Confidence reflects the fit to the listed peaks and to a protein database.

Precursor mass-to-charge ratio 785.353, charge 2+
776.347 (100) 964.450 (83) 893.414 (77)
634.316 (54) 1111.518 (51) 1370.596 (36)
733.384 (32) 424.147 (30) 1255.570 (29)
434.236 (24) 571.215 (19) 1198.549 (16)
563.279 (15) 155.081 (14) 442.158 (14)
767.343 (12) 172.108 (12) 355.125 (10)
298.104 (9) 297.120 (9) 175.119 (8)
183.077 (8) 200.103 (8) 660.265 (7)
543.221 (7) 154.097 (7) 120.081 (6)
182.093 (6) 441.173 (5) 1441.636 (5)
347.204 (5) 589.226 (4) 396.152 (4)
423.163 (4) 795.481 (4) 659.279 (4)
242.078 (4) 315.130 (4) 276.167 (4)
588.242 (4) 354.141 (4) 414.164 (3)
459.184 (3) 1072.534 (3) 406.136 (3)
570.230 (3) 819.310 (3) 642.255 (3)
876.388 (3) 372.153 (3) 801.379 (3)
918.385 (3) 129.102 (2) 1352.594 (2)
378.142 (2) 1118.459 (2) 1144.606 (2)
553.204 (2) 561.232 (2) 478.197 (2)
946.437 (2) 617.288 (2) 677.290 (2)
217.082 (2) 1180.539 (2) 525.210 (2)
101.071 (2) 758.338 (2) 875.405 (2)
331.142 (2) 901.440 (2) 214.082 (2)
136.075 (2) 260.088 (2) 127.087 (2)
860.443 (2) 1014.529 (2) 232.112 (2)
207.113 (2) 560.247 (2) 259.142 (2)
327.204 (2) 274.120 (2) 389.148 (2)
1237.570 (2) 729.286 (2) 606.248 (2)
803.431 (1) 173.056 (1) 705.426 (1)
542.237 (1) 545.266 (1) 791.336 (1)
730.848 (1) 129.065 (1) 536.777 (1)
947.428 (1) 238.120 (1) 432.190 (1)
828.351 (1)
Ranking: {"QADGSFAC(cam)VAESATR": "confident"}
Elemental formula: C63H100N20O25S | Calculated mass: 1568.6889 Da | Matched intensity: 80% | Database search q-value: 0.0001 | Protein: Protein LOW PSII ACCUMULATION 3 (KIW84_076939, A0A9D4W0I5) | Position in protein: 312-326 | Taxon: Pisum sativum | Neutral mass: 1568.691 Da | Order not fixed by the main ion series: none
Peak annotations: 175.119 = y1 | 276.167 = y2 | 347.204 = y3 | 434.236 = y4 | 563.279 = y5 | 634.316 = y6 | 733.384 = y7 | 893.414 = y8 | 964.450 = y9 | 1111.518 = y10 | 1198.549 = y11 | 1255.570 = y12 | 1370.596 = y13 | 1441.636 = y14 | 200.103 = b2 | 315.130 = b3 | 372.153 = b4 | 459.184 = b5 | 606.248 = b6 | 677.290 = b7 | 259.142 = y2-17 | 545.266 = y5-18 | 617.288 = y6-17 | 875.405 = y8-18 | 876.388 = y8-17 | 946.437 = y9-18 | 947.428 = y9-17 | 1180.539 = y11-18 | 1237.570 = y12-18 | 1352.594 = y13-18 | 182.093 = b2-18 | 183.077 = b2-17 | 297.120 = b3-18 | 298.104 = b3-17 | 354.141 = b4-18 | 355.125 = b4-17 | 441.173 = b5-18 | 442.158 = b5-17 | 588.242 = b6-18 | 589.226 = b6-17 | 659.279 = b7-18 | 660.265 = b7-17 | 819.310 = b8-18 | 918.385 = b9-18 | 1118.459 = b11-18 | 101.071 = a1 | 172.108 = a2 | 776.347 = p-18(2+) | 173.056 = int(DG) | 217.082 = int(ES) | 242.078 = int(DGS-18) | 260.088 = int(DGS) | 331.142 = int(AC(cam)V) | 120.081 = imm(F)

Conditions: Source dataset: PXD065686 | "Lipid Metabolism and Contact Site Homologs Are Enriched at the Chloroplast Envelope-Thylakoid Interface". Sampled organism(s): Lathyrus oleraceus. Sample details: material: chloroplast membrane fraction; extract: sucrose gradient membrane fraction, in-gel tryptic digest. Enzyme: trypsin. The data come from Orbitrap Eclipse.